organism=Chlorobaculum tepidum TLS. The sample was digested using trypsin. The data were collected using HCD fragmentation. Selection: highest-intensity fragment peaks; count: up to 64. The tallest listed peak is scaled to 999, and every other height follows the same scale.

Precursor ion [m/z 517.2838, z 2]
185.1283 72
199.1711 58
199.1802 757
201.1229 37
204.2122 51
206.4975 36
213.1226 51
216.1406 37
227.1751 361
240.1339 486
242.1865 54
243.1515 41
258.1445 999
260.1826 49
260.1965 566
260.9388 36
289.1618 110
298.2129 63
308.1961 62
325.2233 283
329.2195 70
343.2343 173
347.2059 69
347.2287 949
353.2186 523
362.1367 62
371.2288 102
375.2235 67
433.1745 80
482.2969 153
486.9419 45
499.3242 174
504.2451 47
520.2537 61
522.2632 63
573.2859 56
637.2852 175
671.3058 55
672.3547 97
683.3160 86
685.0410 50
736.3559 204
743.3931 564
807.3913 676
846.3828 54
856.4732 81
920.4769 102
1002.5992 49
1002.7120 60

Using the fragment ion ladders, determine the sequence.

The precursor is at m/z 517.2838, its charge is 2+, and its neutral mass is 1032.553 Da.

y series, C-terminal residue first, counted from water plus a proton (19.018):
y(n) 375.2235: +356.2057 = a gap of unknown composition
y(n) 522.2632: +147.0397 = M(+15.99)
y(n) 637.2852: +115.0220 = D
y(n) 736.3559: +99.0707 = V
y(n) 807.3913: +71.0354 = A
y(n) 920.4769: +113.0856 = L/I
From: last y ion; to: whole peptide (MH+); difference: 113.08 = L/I

We read the b series from the N-terminus, starting from a proton (1.007):
b2 227.1751: +226.1678 = possibly L/I + L/I
b3 298.2129: +71.0378 = A

These steps get as far as LLAVDM[Oxidation]<gap 356.2057>, leaving the gaps open. Mass does not tell L from I, so L stands for either.

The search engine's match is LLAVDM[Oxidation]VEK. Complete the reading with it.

- VEK: calculated 356.206, observed 356.2057
Whole peptide: calculated 1032.553 Da, measured 1032.553.

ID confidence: 99%
Explained peaks: 199.1802: a2 | 227.1751: b2 | 258.1445: y2-H2O | 298.2129: b3 | 362.1367: VDM[Oxidation] internal | 375.2235: y3 | 433.1745: AVDM[Oxidation] internal | 504.2451: y4-H2O | 522.2632: y4 | 573.2859: y5-CH4SO | 637.2852: y5 | 672.3547: y6-CH4SO | 736.3559: y6 | 743.3931: y7-CH4SO | 807.3913: y7 | 856.4732: y8-CH4SO | 920.4769: y8